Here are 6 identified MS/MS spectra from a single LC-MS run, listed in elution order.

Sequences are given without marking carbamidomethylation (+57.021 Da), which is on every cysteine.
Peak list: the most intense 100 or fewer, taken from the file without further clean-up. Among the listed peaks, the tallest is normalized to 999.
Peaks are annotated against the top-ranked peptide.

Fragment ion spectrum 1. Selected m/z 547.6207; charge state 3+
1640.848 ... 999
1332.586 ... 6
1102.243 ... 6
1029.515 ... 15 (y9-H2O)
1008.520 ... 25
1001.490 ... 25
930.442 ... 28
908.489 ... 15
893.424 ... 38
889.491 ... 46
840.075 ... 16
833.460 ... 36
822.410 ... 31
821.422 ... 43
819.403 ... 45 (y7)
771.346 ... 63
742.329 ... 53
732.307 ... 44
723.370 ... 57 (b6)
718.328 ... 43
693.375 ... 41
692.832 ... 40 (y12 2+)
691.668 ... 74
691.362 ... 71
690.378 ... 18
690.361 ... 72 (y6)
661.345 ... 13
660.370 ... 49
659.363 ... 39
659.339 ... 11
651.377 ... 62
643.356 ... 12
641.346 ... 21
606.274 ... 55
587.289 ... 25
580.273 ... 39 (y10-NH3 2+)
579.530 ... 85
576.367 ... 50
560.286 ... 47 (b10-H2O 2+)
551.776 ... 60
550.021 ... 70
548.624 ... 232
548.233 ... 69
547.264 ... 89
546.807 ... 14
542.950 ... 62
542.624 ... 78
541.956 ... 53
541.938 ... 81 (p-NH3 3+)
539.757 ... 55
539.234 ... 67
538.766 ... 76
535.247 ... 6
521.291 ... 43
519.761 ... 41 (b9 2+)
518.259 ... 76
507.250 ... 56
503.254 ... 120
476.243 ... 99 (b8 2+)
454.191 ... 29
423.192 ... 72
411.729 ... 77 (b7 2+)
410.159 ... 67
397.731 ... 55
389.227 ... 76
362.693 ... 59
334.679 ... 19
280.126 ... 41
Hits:
  KKHAEEVESVEVEK [90%]
Matched intensity: 14%
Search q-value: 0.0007
Residues whose order the peaks leave open: H3-E6, V10-K14

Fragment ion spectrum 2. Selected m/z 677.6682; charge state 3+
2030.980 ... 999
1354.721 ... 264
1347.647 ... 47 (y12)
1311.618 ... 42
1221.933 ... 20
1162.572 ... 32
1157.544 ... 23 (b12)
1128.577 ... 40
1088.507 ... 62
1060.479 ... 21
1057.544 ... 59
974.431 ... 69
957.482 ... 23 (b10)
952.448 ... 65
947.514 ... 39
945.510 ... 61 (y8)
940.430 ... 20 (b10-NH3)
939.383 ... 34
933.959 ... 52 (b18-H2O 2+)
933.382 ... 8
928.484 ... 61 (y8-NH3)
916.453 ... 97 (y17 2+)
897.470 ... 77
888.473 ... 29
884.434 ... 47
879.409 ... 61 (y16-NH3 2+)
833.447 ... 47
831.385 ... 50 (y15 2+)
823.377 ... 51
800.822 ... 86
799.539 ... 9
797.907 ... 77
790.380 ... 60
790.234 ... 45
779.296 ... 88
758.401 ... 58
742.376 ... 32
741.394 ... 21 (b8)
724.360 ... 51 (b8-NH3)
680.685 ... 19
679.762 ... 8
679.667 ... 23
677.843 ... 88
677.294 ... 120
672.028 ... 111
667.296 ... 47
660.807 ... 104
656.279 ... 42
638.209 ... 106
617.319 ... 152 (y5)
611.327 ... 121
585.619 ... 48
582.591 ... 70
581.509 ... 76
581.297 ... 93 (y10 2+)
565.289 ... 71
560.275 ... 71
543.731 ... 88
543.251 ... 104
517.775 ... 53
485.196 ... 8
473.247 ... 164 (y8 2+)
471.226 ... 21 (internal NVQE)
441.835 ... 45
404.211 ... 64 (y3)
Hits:
  KAGLADQGESEAEKNVQEK [99%]
Matched intensity: 21%
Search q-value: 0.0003
Protein: Transcription factor GTE4-like (LOC104241285, A0A1U7XY25)
Residues whose order the peaks leave open: K1-A2, G3-L4, A5-Q7, E13-K14, N15-V16, Q17-K19

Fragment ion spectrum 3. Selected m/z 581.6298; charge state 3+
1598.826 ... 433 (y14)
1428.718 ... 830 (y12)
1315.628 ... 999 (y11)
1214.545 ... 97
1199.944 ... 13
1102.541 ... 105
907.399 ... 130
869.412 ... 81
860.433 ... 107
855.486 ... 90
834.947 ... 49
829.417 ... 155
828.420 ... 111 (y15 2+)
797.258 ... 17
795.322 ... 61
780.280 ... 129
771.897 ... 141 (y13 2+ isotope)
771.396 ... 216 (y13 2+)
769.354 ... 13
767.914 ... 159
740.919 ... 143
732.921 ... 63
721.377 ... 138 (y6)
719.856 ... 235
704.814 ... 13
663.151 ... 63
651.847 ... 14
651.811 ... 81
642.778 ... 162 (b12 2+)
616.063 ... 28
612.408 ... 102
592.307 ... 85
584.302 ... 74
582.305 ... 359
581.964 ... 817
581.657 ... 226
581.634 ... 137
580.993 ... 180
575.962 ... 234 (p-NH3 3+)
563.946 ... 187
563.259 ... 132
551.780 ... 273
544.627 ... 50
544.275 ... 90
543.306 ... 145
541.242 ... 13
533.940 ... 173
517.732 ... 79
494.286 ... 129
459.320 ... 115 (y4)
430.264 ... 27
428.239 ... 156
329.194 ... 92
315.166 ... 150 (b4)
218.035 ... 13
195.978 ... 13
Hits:
  SGGLLDVQHDM[Oxidation]DALKK [90%]
Matched intensity: 40%
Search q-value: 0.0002
Residues whose order the peaks leave open: D6-D10, M11-D12, A13-K16

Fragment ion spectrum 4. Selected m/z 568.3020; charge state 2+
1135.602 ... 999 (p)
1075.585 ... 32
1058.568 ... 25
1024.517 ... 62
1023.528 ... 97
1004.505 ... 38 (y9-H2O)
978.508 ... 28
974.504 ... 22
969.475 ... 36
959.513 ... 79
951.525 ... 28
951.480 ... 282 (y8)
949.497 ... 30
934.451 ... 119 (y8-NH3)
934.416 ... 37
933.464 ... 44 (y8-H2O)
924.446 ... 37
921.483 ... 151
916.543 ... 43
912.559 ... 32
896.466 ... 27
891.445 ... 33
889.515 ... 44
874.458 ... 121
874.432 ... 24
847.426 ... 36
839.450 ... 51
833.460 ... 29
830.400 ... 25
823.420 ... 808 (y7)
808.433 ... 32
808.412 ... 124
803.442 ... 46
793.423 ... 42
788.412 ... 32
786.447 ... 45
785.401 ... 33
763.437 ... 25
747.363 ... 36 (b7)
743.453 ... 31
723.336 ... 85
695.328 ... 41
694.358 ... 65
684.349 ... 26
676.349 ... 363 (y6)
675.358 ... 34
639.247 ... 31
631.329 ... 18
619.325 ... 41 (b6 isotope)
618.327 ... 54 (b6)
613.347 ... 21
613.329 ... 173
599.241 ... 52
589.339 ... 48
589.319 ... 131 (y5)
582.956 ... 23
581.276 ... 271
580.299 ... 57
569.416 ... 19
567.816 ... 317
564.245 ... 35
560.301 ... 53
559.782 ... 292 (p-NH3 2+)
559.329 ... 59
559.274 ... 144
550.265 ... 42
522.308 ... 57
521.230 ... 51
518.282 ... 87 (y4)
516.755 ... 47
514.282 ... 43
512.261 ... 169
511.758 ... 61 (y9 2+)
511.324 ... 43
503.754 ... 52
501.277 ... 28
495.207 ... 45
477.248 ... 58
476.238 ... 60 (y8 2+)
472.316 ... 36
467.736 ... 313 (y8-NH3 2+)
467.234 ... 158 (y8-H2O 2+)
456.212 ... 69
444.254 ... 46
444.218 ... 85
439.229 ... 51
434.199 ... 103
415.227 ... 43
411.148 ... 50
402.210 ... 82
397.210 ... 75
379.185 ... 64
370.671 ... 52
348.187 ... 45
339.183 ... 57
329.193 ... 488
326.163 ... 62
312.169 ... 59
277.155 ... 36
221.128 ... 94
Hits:
  IAQFSAELEK [99%]
Matched intensity: 42%
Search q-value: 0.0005
Residues whose order the peaks leave open: L8-K10

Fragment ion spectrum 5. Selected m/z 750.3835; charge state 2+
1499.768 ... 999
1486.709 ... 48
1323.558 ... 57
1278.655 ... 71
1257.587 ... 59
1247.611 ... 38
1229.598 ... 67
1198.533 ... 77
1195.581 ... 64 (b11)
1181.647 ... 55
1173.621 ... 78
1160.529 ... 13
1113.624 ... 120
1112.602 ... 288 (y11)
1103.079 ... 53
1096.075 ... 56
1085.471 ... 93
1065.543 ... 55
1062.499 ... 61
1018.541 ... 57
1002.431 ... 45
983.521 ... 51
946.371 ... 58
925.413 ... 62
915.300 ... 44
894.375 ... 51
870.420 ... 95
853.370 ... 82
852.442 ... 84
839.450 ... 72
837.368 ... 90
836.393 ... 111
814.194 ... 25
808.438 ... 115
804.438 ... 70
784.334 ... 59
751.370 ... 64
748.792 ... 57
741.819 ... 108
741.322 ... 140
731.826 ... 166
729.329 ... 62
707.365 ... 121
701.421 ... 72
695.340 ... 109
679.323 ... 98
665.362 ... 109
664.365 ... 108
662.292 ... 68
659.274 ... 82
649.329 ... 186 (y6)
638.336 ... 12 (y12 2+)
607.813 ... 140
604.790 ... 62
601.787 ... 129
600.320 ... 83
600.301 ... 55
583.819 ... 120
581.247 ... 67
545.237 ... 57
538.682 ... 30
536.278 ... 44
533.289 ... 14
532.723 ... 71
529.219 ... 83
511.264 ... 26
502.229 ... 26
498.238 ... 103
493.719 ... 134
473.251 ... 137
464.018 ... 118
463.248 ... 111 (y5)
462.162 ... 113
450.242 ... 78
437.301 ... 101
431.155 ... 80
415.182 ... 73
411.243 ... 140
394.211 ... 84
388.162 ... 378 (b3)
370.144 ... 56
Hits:
  SHYPLGPVWSATGK [90%]
Matched intensity: 13%
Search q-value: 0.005
Residues whose order the peaks leave open: S1-H2, P4-V8, S10-A11, T12-K14

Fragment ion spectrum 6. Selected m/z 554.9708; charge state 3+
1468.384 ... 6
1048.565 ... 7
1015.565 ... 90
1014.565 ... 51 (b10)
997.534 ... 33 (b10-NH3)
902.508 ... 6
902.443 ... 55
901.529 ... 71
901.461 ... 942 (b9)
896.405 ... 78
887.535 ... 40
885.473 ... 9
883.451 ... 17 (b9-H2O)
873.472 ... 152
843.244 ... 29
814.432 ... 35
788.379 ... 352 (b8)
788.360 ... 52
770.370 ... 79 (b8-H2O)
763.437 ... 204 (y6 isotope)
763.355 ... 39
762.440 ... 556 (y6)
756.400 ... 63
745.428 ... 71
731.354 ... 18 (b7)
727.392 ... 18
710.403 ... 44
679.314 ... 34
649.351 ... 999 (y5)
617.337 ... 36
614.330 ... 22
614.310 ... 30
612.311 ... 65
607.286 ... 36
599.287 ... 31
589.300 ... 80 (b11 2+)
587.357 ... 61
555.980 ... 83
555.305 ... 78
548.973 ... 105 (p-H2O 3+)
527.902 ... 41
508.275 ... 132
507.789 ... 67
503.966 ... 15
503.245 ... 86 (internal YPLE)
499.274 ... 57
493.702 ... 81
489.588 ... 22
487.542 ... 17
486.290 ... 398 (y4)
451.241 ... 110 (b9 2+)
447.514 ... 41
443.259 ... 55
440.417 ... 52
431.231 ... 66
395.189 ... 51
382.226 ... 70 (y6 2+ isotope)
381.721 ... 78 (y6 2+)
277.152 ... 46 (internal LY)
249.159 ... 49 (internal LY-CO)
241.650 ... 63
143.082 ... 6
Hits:
  SSLKAEDGLLYPLEK [90%]
Matched intensity: 67%
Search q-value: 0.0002
Residues whose order the peaks leave open: S1-D7, P12-K15

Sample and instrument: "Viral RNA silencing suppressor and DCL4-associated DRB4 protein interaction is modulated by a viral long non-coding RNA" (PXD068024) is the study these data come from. This one is from Nicotiana benthamiana. Experimental condition: material: leaf; treatment: TurboID-EYFP-p14 (bait); extract: streptavidin enrichment of biotinylated proteins; dose: 200 µM biotin; time: 40 h post-infiltration plus 6 h biotin; method: timsTOF Pro 2, DDA. Protease used: trypsin.